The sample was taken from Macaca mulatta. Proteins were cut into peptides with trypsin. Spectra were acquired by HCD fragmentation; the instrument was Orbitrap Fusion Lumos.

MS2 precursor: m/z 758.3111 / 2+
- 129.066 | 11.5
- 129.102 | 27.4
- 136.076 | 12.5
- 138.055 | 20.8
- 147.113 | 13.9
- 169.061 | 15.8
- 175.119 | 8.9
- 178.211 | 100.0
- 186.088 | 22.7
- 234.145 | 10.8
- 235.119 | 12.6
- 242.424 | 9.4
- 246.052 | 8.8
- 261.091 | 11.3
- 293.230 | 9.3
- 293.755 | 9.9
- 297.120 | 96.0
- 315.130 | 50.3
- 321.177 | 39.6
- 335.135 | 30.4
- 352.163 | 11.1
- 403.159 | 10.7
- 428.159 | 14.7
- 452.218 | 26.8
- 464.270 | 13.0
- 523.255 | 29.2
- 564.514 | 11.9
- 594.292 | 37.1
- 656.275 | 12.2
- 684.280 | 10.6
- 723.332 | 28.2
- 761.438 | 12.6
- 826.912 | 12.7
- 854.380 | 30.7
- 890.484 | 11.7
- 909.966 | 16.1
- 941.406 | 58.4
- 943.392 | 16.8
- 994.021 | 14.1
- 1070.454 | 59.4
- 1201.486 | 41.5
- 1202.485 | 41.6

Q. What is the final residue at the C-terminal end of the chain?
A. K (lysine).

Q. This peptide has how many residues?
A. Residue count: 14.

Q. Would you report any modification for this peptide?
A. No, none.

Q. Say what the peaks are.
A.
| m/z | ion |
|---|---|
| 147.113 | y1 +K |
| 234.145 | y2 +S |
| 321.177 | y3 +S |
| 452.218 | y4 +M |
| 523.255 | y5 +A |
| 594.292 | y6 +A |
| 723.332 | y7 +E |
| 854.380 | y8 +M |
| 941.406 | y9 +S |
| 1070.454 | y10 +E |
| 1201.486 | y11 +M |
| 315.130 | b3 +EGQ |
| 129.102 | y1-H2O |
| 656.275 | y12-H2O^2+ |
| 169.061 | b2-H2O |
| 297.120 | b3-H2O |
| 428.159 | b4-H2O |
| 186.088 | internal-GQ |
| 261.091 | internal-ME |
| 1202.485 | y11 M+1 |

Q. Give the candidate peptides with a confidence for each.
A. EGQMESMEAAMSSK
Certainty: very high

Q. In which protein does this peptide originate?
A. Alpha-1-antitrypsin (SERPINA7, F7DIN9), residues 274 to 287; number of other genes with the same peptide: 1.

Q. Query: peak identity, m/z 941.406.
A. Peak m/z 941.406 -> y9: the last 9 residues (SMEAAMSSK), charge 1+.

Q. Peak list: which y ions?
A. y1, y2, y3, y4, y5, y6, y7, y8, y9, y10 and y11.